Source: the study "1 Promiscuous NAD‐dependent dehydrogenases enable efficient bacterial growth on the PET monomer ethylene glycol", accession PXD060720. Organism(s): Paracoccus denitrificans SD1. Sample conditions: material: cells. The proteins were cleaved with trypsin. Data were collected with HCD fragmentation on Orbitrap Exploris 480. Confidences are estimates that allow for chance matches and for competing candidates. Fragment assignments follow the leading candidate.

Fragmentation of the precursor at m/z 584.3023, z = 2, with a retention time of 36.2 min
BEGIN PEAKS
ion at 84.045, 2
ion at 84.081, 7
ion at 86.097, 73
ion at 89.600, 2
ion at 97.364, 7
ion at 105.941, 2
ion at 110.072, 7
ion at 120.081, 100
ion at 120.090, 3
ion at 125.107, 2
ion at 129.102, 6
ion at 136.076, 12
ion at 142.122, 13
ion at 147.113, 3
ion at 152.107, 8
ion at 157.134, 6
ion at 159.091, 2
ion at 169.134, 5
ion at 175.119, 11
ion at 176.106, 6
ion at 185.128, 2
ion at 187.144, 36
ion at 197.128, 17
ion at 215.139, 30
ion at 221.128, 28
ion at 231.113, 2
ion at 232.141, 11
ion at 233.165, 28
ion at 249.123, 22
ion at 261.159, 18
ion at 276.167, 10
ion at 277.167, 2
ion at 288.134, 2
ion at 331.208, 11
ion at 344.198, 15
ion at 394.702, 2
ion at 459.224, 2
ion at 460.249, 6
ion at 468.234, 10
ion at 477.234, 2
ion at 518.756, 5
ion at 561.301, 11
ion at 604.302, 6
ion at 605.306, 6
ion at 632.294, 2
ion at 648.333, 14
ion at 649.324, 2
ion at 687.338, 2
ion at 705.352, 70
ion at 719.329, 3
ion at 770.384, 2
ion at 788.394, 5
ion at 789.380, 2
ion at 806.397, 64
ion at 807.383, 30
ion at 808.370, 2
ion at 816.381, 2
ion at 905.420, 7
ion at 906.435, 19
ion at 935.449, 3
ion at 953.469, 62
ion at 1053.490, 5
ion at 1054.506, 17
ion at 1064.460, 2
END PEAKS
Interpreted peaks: 175.12 -> y_1, 232.14 -> y_2, 331.21 -> y_3, 460.25 -> y_4, 561.30 -> y_5, 648.33 -> y_6, 705.35 -> y_7, 806.40 -> y_8, 953.47 -> y_9, 477.23 -> y_9++, 1054.51 -> y_10, 215.14 -> b_2, 687.34 -> y_7-H2O, 788.39 -> y_8-H2O, 789.38 -> y_8-NH3, 394.70 -> y_8-H2O++, 935.45 -> y_9-H2O, 468.23 -> y_9-H2O++, 518.76 -> y_10-H2O++, 197.13 -> b_2-H2O, 344.20 -> b_3-H2O, 187.14 -> a_2, 221.13 -> internal TF-CO, 231.11 -> internal TF-H2O, 249.12 -> internal TF, 84.05 -> imm. E-H2O, 86.10 -> imm. L/I, 120.08 -> imm. F
Suggested sequence: LTFTGSTEVGR, confident
Bonds covered: 10 of 10; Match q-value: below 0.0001; Protein: Succinate semialdehyde dehydrogenase (Pden_2257, A1B4A5); Species: Paracoccus denitrificans; Observed mass: 1166.590 Da; Order taken from the database: none